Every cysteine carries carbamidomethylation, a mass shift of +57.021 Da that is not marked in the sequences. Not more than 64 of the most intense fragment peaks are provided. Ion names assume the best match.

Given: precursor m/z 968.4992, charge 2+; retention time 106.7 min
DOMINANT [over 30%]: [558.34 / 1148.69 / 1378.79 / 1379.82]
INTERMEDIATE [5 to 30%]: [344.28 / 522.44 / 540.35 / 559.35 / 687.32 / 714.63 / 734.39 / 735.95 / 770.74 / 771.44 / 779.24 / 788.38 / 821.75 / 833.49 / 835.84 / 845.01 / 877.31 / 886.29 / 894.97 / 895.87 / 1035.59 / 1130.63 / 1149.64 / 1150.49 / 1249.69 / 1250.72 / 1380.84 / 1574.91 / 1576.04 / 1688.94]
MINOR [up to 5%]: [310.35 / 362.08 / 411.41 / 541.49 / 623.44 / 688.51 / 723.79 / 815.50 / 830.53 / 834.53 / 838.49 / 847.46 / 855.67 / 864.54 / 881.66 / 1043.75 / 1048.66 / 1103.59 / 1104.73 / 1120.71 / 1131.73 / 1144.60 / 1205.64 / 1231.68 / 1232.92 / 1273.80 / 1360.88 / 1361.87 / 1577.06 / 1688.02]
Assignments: 1378.79 [b12], 1379.82 [b12 iso1], 558.34 [y5], 1148.69 [b10], 1149.64 [b10 iso1], 1574.91 [b14], 788.38 [y7], 1249.69 [b11], 833.49 [b7], 1576.04 [b14 iso1], 734.39 [b6], 1250.72 [b11 iso1], 559.35 [y5 iso1], 540.35 [y5-H2O], 894.97 [b16++], 1035.59 [b9], 1130.63 [b10-H2O], 687.32 [y6], 771.44 [y7-NH3], 344.28 [y3-H2O], 834.53 [b7 iso1], 815.50 [b7-H2O], 1231.68 [b11-H2O], 1103.59 [y10], 688.51 [y6 iso1], 1120.71 [a10], 1104.73 [y10 iso1], 541.49 [y5-H2O iso1]
Hits: {"TFRTLDVDSITEPVLTE": "high"}
Modified residues: none; Explained intensity: 71%; Protein: Actin-related protein 2/3 complex subunit 5 (arc5, Q10316); Location: 2-18; Organism: Schizosaccharomyces pombe; Measured neutral mass: 1934.984 Da

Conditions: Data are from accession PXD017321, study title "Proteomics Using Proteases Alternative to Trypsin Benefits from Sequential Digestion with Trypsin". This sample is of Schizosaccharomyces pombe OY26 origin. Experimental condition: strain: oy26; material: whole cell lysate; extract: in-gel digest with GluC. Enzyme: Glu-C. Instrument and fragmentation method: LTQ Orbitrap Elite, CID. Fragment m/z values are accurate only to about 0.5.